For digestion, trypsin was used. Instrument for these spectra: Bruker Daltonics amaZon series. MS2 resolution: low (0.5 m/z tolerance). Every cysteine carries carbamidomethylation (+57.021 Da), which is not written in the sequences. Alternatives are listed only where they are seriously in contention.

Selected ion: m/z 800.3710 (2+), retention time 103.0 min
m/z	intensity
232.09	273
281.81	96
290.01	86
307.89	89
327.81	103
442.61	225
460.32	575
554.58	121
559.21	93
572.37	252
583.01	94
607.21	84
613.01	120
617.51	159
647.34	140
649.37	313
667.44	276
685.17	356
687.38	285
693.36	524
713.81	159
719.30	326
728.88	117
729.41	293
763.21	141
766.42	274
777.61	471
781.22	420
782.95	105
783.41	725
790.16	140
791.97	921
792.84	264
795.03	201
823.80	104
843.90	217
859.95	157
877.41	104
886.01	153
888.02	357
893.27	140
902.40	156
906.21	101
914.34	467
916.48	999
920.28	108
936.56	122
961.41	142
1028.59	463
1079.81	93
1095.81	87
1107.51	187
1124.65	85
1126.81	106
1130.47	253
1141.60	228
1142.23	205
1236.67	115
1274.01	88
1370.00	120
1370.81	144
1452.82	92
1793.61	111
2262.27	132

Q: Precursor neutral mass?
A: The m/z less the proton mass (1.00728), all multiplied by 2, is 1598.727 Da.

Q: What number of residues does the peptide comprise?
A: A total of 14 residues.

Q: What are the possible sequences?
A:
#1 GSYYTLNDNIINGR	0.99

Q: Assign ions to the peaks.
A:
- y2, 232.09
- b3-H2O, 290.01
- y5 or b5, 572.37
- b6-H2O, 667.44
- b6, 685.17
- b8, 914.34
- y9, 1028.59
- b10-NH3, 1124.65
- b10, 1141.60
- b11-H2O, 1236.67

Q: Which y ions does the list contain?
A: y2 and y9.